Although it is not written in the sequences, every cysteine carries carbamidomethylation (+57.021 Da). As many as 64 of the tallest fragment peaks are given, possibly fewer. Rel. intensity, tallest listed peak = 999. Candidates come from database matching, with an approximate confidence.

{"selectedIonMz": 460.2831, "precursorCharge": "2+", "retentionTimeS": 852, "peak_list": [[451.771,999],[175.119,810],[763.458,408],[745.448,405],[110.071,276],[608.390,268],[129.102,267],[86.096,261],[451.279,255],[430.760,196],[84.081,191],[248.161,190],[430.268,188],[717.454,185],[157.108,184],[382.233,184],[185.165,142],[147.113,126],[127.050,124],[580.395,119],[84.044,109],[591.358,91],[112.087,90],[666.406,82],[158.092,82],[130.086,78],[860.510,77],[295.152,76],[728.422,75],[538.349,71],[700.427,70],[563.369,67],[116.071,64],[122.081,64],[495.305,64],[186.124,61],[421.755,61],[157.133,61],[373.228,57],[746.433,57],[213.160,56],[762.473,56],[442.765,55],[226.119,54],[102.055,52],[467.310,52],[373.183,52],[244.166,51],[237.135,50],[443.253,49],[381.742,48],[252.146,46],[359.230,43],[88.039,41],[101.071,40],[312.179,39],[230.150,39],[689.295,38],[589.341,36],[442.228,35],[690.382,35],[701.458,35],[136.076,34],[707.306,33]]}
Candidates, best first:
1. RPQLLHR 99%
Modified residues: none; Molecular formula: C40H70N16O9; Theoretical neutral mass: 918.5512 Da; Precursor mass error: +0.5 ppm; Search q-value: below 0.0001; Source protein: Inactive ATP-dependent zinc metalloprotease FTSHI 1 (KIW84_070709, A0A9D4VH19); Location: 728-734
Ion assignments: 451.771 = parent-NH3²⁺, 175.119 = y1, 763.458 = y6, 745.448 = b6, 110.071 = imm. H, 608.390 = b5, 86.096 = imm. L/I, 451.279 = parent-H2O²⁺, 717.454 = a6, 157.108 = y1-H2O, 382.233 = y6²⁺, 580.395 = a5, 84.044 = imm. Q-NH3, 591.358 = b5-NH3, 112.087 = imm. R-NH3, 666.406 = y5, 158.092 = y1-NH3, 295.152 = y2-NH3, 728.422 = b6-NH3, 538.349 = y4, 495.305 = b4, 373.228 = b6²⁺, 746.433 = y6-NH3, 226.119 = internal PQ, 467.310 = a4, 237.135 = b2-NH3, 101.071 = imm. Q, 312.179 = y2

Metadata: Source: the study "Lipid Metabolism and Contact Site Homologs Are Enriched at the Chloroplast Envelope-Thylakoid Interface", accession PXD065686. Taxon: Lathyrus oleraceus. The study asks how lipids move from the chloroplast envelope to the thylakoid membrane, testing for direct membrane contacts. Pea chloroplast membranes were split into inner envelope and thylakoid fractions and then separated on continuous sucrose gradients. Serial gradient fractions were profiled by proteomics to find proteins enriched in an intermediate-density membrane population. Sample conditions: material: chloroplast membrane fraction; extract: sucrose gradient membrane fraction, in-gel tryptic digest. Protease for the digest: trypsin. Measurements were performed with Orbitrap Eclipse as the instrument.